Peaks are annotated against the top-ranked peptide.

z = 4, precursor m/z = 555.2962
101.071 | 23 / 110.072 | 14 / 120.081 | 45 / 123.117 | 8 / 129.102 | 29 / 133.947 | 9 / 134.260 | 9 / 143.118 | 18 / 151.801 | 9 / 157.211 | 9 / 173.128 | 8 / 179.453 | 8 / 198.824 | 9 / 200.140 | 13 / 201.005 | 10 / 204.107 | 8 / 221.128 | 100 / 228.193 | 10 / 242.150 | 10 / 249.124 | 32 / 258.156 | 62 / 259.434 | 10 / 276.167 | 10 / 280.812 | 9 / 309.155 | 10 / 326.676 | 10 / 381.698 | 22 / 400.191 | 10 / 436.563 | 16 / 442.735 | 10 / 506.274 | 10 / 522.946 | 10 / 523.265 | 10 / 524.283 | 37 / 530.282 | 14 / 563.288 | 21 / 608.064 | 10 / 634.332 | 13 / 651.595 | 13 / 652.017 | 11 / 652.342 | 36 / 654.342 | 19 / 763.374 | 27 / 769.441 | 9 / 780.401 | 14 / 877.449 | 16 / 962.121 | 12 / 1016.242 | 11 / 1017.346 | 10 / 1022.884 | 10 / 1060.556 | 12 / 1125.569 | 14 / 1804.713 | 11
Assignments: a2 221.128 | y2-H2O 258.156 | immonium F 120.081 | y4 524.283 | y5 652.342 | b2 249.124 | y6-NH3 763.374 | immonium Q 101.071 | y6-H2O++ 381.698 | b10++ 563.288 | b12-H2O++ 654.342 | y6 780.401 | b10 1125.569 | immonium H 110.072 | y5-H2O 634.332 | y2 276.167 | y5++ 326.676 | y4-H2O 506.274 | internal LQ 242.150 | b7++ 400.191
Top candidate: TFADLNHIVNLSLQQTFTR
Certainty: probable
Elemental formula: C99H156N28O30
Theoretical neutral mass: 2217.1542 Da
Precursor error: +0.7 ppm
Matched intensity: 59%
Organism: Bacillus subtilis
Order not shown by the fragments: T1-F2, A3-H7, I8-N10, L11-L13, T16-F17, T18-R19

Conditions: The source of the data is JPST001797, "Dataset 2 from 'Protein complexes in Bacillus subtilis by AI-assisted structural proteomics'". Organism: Bacillus subtilis subsp. subtilis str. 168. Conditions of this sample: strain: 168; material: cell debris (insoluble fraction); treatment: in-cell crosslinking with DSSO; fraction: SCX 13. The protein sample was treated with trypsin for digestion. The instrument in this experiment was Q Exactive HF.